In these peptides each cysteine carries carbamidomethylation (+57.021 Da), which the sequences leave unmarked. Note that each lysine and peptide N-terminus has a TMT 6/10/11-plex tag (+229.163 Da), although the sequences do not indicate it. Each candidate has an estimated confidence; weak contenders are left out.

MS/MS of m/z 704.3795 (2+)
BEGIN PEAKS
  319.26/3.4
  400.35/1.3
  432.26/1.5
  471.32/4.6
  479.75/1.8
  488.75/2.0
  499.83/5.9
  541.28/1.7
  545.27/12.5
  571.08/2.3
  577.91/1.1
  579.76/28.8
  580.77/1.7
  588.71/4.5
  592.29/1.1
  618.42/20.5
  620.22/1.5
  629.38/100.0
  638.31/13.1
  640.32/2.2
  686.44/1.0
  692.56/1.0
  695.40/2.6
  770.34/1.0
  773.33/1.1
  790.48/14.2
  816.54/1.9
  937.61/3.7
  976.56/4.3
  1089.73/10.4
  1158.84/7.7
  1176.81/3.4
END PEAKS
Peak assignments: 319.26: y3+ | 790.48: y7+ | 937.61: y8+ | 400.35: b2+ | 471.32: b3+ | 618.42: b4+ | 816.54: b6+ | 976.56: b7+ | 1089.73: b8+ | 1176.81: b9+ | 1158.84: b9-H2O+ | 695.40: prec-H2O++
Ranked matches:
  GIAFPTCISVN (prob. 99%)
Formula: C60[13C]4H103N14[15N]O18S
Theoretical neutral mass: 1406.7431 Da
Error: +1.0 ppm
Bond coverage: 7 of 10
Source protein: ERBB-3 BINDING PROTEIN 1 (PAPYR_8289, A0ABQ8UAZ9)
Protein positions: 157-167
Taxon: Paratrimastix pyriformis
Precursor neutral mass: 1406.744 Da
Termini: one end was not made by the enzyme
Order not fixed by the main ion series: G1-I2, P5-T6, V10-N11

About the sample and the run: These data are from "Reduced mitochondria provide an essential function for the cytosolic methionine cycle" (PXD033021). Sample from Paratrimastix pyriformis. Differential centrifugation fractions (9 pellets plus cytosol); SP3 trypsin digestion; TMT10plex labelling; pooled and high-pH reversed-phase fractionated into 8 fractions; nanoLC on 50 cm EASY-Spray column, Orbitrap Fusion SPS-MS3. Proteolytic enzyme: trypsin. How were the spectra acquired? On Orbitrap Fusion, using CID. Fragment m/z values are accurate only to about 0.5.